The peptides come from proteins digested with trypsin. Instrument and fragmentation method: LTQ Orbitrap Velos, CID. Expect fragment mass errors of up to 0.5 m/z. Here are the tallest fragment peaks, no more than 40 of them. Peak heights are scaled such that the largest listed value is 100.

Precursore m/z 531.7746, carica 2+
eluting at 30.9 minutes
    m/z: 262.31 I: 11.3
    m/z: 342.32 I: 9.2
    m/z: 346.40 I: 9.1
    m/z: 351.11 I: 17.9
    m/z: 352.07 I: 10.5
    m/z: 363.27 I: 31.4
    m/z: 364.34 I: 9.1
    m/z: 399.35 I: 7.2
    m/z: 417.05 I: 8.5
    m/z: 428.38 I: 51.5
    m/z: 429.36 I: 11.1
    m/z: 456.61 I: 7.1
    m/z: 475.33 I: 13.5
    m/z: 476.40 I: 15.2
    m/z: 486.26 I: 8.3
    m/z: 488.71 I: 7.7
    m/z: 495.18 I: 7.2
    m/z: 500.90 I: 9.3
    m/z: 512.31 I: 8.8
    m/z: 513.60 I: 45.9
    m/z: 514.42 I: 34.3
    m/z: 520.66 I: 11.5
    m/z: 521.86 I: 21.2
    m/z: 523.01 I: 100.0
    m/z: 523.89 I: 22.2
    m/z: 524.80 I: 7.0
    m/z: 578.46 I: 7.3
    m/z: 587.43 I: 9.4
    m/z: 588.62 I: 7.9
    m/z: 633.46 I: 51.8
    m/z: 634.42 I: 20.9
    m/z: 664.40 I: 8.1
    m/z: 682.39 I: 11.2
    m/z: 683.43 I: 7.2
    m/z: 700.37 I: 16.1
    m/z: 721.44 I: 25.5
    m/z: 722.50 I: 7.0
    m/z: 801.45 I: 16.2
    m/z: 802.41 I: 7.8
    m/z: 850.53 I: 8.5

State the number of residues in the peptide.
Residue count: 10.

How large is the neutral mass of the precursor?
1061.535 Da, where the mass equals 2 times (m/z − 1.00728).

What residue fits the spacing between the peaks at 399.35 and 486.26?
The distance between the peaks is 86.91, which fits the residue mass of serine (S), 87.03.

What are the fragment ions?
262.31 is y2+ +SR, 363.27 is y3+ +T, 476.40 is y4+ +I, 664.40 is y6+ +ST, 721.44 is y7+ +G, 850.53 is y8+ +E, 475.33 is y9++ +V, 342.32 is b3+ +(ac)-AVE, 399.35 is b4+ +G, 486.26 is b5+ +S, 587.43 is b6+ +T, 700.37 is b7+ +I, 801.45 is b8+ +T, 682.39 is b7-H2O+, 523.01 is precursor-H2O++, 364.34 is y3+ M+1, 722.50 is y7+ M+1, 802.41 is b8+ M+1

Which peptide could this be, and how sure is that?
(ac)-AVEGSTITSR
Confidence: 99%
Other candidates: -

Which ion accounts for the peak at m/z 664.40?
m/z 664.40, ion y6+, the last 6 residues (STITSR), charge 1+.

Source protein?
Mitogen-activated protein kinase-binding protein 1 (MAPKBP1, O60336), residues 2 to 11.